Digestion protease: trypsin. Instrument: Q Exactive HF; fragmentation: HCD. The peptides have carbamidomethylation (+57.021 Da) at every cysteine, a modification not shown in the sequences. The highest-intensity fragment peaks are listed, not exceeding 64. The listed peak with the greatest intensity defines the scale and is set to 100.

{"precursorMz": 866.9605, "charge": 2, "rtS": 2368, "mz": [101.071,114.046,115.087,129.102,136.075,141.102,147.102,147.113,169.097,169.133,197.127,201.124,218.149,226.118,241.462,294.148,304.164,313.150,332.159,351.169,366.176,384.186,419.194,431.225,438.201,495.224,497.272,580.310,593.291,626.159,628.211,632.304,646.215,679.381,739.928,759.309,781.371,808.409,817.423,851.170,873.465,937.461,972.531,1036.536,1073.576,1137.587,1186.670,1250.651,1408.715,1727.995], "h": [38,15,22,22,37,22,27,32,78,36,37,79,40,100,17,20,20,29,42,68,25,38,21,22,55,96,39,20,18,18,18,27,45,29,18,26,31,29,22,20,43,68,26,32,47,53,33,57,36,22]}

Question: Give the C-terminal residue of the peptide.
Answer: K, lysine.

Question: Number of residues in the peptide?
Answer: It has 17 residues.

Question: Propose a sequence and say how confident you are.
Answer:
1) VPQSALTVGVSTIM(ox)DAK [confident]

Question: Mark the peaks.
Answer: 101.071 (immonium Q) | 129.102 (y1-H2O) | 147.113 (y1) | 169.133 (a2) | 197.127 (b2) | 201.124 (y2-NH3) | 218.149 (y2) | 313.150 (int(PQS)) | 384.186 (int(PQSA)) | 497.272 (int(PQSAL)) | 593.291 (y5) | 679.381 (b7-H2O) | 781.371 (y7) | 808.409 (y16-H2O²⁺) | 817.423 (y16²⁺) | 873.465 (y9-CH4SO) | 937.461 (y9) | 972.531 (y10-CH4SO) | 1036.536 (y10) | 1073.576 (y11-CH4SO) | 1137.587 (y11) | 1250.651 (y12) | 1408.715 (y14)